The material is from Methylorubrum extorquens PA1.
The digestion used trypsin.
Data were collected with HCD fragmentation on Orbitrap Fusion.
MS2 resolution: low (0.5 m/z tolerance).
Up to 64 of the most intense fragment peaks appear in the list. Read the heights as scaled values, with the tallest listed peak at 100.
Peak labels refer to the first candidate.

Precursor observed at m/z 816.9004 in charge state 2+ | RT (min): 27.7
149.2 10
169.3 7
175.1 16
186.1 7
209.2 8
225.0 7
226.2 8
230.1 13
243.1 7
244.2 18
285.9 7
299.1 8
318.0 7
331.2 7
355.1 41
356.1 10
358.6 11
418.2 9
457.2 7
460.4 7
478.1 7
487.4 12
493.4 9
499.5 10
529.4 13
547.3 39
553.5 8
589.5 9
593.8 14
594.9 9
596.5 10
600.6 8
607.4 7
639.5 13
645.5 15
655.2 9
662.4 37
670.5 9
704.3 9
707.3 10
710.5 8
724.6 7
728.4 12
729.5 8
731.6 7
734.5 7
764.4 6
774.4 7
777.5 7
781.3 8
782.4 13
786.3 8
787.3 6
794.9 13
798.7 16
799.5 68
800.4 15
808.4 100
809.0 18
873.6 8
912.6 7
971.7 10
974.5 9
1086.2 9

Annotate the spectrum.
175.1 (y1), 331.2 (y2), 418.2 (y3), 547.3 (y4), 662.4 (y5), 777.5 (y6), 639.5 (y11++), 724.6 (y13++), 186.1 (b2), 243.1 (b3), 971.7 (b10), 974.5 (y8-NH3), 169.3 (b2-NH3), 225.0 (b3-H2O), 226.2 (b3-NH3), 808.4 (p-H2O++)

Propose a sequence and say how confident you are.
GQGLGTQTLDDESRR
How sure: 0.99

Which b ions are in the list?
b2, b3 and b10.

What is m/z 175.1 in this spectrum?
Assignment for m/z 175.1: y1, i.e. the last residue (R), charge 1+.

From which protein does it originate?
Acyl-CoA dehydrogenase (BK022_22685, A0A1S1P1A2), residues 105 to 119; number of other genes with the same peptide: 1.

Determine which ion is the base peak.
m/z 808.4, ion p-H2O++, the whole peptide after loss of water.